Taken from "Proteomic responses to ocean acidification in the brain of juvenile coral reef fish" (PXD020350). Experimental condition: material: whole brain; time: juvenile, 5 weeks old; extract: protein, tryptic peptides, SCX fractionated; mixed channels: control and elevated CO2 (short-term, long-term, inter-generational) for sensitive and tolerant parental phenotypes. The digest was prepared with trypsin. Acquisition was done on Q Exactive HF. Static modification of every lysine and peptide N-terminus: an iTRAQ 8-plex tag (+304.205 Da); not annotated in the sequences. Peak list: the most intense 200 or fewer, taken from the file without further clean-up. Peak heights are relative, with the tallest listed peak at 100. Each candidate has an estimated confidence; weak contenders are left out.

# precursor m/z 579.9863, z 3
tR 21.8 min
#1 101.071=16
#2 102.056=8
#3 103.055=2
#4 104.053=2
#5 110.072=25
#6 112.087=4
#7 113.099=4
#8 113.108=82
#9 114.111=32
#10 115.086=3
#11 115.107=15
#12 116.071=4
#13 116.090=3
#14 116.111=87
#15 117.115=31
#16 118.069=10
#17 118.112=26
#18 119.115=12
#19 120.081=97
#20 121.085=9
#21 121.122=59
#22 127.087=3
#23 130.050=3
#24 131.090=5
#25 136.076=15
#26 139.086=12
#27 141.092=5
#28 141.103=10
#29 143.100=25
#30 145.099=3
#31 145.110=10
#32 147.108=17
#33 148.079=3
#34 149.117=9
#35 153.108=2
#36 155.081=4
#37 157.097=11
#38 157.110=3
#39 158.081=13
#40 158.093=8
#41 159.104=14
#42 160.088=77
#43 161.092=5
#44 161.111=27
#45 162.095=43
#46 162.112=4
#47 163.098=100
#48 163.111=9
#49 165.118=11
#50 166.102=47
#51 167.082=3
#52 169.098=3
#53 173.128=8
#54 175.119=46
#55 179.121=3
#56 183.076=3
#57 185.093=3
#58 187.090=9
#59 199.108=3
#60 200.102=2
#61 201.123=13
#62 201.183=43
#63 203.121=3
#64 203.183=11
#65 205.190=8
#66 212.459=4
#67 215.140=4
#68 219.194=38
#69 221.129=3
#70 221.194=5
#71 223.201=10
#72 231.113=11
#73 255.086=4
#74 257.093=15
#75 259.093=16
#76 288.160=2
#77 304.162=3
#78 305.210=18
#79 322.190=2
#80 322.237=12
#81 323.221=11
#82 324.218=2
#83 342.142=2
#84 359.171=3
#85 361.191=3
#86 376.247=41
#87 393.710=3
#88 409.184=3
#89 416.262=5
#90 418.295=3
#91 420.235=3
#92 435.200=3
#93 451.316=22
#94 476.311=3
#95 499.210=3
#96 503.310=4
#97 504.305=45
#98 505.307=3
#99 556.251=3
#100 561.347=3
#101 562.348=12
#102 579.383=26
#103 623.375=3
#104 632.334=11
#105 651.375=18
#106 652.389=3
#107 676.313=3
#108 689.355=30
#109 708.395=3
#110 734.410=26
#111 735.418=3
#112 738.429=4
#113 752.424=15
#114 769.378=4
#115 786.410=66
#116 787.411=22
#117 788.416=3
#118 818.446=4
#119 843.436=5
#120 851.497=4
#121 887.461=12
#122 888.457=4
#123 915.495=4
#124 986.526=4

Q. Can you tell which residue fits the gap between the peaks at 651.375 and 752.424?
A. Observed 101.049, residue mass 101.048, matched to threonine (T).

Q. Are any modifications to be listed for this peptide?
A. No, there is none to report.

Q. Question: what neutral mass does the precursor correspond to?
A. 1736.937 Da, from (m/z − 1.00728) × 3.

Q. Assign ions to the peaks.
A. 175.119 y1; 416.262 y3; 632.334 y5; 689.355 y6; 786.410 y7; 393.710 y7(2+); 887.461 y8; 986.526 y9; 376.247 b1; 504.305 b2; 651.375 b3; 752.424 b4; 851.497 b5; 157.110 y1-18; 158.093 y1-17; 769.378 y7-17; 734.410 b4-18; 476.311 a2; 623.375 a3; 101.071 Q immonium; 102.056 E immonium; 112.087 R-17 immonium; 113.108 reporter; 114.111 reporter; 115.107 reporter; 116.111 reporter; 117.115 reporter; 118.112 reporter; 119.115 reporter; 121.122 reporter; 505.307 b2 13C; 735.418 b4-18 13C; 787.411 y7 13C; 788.416 y7 13C2; 888.457 y8 13C

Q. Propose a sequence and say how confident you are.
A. AQFTVTPGSEQIR, confident, 99%